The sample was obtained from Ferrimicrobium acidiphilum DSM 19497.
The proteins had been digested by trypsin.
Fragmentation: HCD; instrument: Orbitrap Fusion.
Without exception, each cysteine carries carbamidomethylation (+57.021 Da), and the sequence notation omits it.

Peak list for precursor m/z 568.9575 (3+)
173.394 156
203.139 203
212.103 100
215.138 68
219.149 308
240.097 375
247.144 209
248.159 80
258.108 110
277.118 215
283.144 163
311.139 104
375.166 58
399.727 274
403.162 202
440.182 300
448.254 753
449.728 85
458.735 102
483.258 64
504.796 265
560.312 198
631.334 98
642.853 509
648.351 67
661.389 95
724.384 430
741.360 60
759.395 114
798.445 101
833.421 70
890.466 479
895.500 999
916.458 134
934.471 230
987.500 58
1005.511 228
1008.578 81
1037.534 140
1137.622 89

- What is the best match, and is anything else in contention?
  EQYFEIPHQTAITK, probability 99%

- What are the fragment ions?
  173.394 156 n/a
203.139 203 n/a
212.103 100 n/a
215.138 68 IT internal
219.149 308 n/a
240.097 375 b2-H2O
247.144 209 n/a
248.159 80 y2
258.108 110 b2
277.118 215 FE internal
283.144 163 YF-CO internal
311.139 104 YF internal
375.166 58 n/a
399.727 274 y7++
403.162 202 b3-H2O
440.182 300 YFE internal
448.254 753 y8++
449.728 85 n/a
458.735 102 n/a
483.258 64 y12+++
504.796 265 y9++
560.312 198 y10-H2O++
631.334 98 n/a
642.853 509 y11++
648.351 67 PHQTAI internal
661.389 95 y6
724.384 430 y12++
741.360 60 n/a
759.395 114 n/a
798.445 101 y7
833.421 70 n/a
890.466 479 n/a
895.500 999 y8
916.458 134 n/a
934.471 230 n/a
987.500 58 n/a
1005.511 228 n/a
1008.578 81 y9
1037.534 140 n/a
1137.622 89 y10